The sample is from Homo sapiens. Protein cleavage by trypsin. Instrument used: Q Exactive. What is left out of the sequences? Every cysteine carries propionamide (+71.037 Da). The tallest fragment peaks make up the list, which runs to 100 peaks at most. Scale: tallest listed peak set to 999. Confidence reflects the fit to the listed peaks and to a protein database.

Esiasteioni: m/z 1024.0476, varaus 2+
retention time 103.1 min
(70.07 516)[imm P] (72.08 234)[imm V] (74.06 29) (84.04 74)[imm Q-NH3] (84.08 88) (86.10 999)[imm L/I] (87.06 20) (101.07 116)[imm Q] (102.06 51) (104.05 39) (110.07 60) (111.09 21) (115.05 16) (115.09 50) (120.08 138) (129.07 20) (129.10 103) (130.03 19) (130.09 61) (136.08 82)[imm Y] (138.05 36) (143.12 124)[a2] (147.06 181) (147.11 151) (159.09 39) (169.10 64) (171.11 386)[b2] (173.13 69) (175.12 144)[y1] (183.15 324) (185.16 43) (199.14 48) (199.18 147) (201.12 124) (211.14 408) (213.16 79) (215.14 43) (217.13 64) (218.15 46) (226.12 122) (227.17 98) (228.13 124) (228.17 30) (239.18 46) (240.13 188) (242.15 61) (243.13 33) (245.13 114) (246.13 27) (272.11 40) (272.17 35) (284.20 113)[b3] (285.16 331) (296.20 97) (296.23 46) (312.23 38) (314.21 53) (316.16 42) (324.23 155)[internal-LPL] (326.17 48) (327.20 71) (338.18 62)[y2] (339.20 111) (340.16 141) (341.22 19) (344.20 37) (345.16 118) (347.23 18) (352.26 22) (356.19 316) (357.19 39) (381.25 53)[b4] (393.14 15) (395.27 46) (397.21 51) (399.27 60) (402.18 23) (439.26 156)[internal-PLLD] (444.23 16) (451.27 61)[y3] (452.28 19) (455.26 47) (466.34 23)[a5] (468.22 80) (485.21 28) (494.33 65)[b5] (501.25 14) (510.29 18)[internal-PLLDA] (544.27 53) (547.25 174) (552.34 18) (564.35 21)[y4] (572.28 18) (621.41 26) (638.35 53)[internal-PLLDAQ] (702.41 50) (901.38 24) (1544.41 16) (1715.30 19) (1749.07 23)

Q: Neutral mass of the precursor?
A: With 1.00728 as the proton mass, (m/z − 1.00728) × 2 = 2046.081 Da.

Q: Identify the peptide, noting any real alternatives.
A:
#1 AVLPLLDAQQPCYLLYR, probability 0.90

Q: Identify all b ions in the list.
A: b2, b3, b4 and b5.